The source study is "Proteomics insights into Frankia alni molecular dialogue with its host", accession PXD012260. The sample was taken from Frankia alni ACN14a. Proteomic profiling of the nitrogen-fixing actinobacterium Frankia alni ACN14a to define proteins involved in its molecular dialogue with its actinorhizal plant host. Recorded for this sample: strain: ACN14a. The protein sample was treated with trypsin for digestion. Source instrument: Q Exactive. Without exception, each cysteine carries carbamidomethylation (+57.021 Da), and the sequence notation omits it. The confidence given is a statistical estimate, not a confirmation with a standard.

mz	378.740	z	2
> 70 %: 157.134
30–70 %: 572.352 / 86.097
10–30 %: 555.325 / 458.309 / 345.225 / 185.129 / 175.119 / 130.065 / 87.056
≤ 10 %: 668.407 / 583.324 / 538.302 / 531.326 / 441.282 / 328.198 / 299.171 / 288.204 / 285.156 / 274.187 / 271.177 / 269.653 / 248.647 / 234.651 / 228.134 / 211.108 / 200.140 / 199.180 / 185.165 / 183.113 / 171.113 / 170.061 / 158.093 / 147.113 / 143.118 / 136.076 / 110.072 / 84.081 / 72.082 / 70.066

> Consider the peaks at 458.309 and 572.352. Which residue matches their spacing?
The peaks are 114.043 apart, matching asparagine (N) with residue mass 114.043.

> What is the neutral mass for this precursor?
755.465 Da. Working: subtract the proton mass 1.00728 from the m/z, then multiply by 2.

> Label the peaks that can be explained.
{"immonium L/I": 86.097, "immonium N": 87.056, "internal LG-28": 143.118, "a2": 157.134, "y1-17": 158.093, "internal LG": 171.113, "y1": 175.119, "b2": 185.129, "internal LN-28": 200.140, "internal LN": 228.134, "a3": 271.177, "internal NLG": 285.156, "y2": 288.204, "b3": 299.171, "y3-17": 328.198, "y3": 345.225, "y4-17": 441.282, "y4": 458.309, "y5-17": 555.325, "y5": 572.352, "y6-17": 668.407}

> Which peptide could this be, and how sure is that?
ALNLGLR, probability 99%

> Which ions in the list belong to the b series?
b2 and b3.

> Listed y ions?
y1, y2, y3, y4 and y5.

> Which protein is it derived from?
Integral membrane esterase (FRAAL4234, Q0RHZ6), residues 229 to 235; the same sequence is also encoded elsewhere (other genes: 1).

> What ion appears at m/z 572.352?
The signal at m/z 572.352 corresponds to y5, namely the last 5 residues (NLGLR), charge 1+.